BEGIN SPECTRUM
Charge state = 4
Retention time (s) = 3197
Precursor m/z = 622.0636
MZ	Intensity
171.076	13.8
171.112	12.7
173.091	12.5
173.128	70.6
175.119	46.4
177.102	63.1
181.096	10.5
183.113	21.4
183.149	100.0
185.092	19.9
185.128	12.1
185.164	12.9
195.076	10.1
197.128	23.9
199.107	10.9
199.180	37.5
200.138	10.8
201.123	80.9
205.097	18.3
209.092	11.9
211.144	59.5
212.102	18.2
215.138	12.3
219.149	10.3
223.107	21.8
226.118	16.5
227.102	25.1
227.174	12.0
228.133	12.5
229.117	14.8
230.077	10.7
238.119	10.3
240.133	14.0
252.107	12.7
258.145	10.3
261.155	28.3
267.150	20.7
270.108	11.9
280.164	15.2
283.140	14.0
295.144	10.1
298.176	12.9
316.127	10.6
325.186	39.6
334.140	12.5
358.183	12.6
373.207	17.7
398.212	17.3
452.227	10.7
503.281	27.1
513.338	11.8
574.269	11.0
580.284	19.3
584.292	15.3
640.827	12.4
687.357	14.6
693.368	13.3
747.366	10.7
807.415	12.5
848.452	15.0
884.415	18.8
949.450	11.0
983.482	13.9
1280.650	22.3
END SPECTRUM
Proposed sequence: GFYSTEPVPLNPSIVHYWHNK
Est. probability: 90%
Modified residues: none | Calculated mass: 2484.2226 Da | Error: +1.1 ppm | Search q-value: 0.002 | Residues whose order the peaks leave open: G1-F2, Y3-N11, P12-I14, H16-Y17, N20-K21
Assignments: [(177.102, "a2"), (205.097, "b2"), (261.155, "y2"), (398.212, "y3"), (584.292, "y4"), (640.827, "y10²⁺"), (884.415, "y6"), (983.482, "y7"), (1280.650, "y10")]

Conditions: Peptides were generated by digestion with trypsin. Fragmentation technique: HCD.